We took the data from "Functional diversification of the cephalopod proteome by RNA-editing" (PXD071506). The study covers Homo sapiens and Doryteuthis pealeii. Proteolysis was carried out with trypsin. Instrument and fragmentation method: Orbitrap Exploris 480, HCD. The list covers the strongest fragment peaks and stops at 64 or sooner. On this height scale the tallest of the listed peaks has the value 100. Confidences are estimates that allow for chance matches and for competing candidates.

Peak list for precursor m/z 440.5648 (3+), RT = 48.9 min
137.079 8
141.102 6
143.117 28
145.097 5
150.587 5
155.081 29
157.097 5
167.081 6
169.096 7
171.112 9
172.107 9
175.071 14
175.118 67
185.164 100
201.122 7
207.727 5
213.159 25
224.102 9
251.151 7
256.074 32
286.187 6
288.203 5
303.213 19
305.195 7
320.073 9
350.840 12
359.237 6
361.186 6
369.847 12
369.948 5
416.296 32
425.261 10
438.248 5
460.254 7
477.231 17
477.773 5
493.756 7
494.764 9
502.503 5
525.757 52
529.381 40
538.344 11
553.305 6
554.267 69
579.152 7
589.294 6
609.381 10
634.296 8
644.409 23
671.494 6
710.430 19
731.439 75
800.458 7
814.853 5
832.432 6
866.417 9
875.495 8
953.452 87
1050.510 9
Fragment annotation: y1 +R 175.118; y2 +K 303.213; y3 +L 416.296; y4 +I 529.381; y5 +D 644.409; y6 +S 731.439; y7 +C(cys) 953.452; y7(2+) 477.231; y8 +P 1050.510; y8(2+) 525.757; y8(3+) 350.840; y9(2+) +G 554.267; y9(3+) 369.847; b2 +VL 213.159; y2-17 286.187; a2 185.164; internal-LG-28 143.117; internal-GP 155.081; internal-LG 171.112; internal-PC(cys) 320.073
Interpretation: VLGPC(cys)SDILKR - probable, 90%
Calculated monoisotopic mass: 1318.6737 Da; Precursor error: -0.9 ppm; Intensity explained: 70%; Backbone bonds with an ion: 9 of 10; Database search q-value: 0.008; Source protein: cAMP-dependent protein kinase type I-alpha regulatory subunit (PRKAR1A, P10644); Residues: 358-368; Measured neutral mass: 1318.673 Da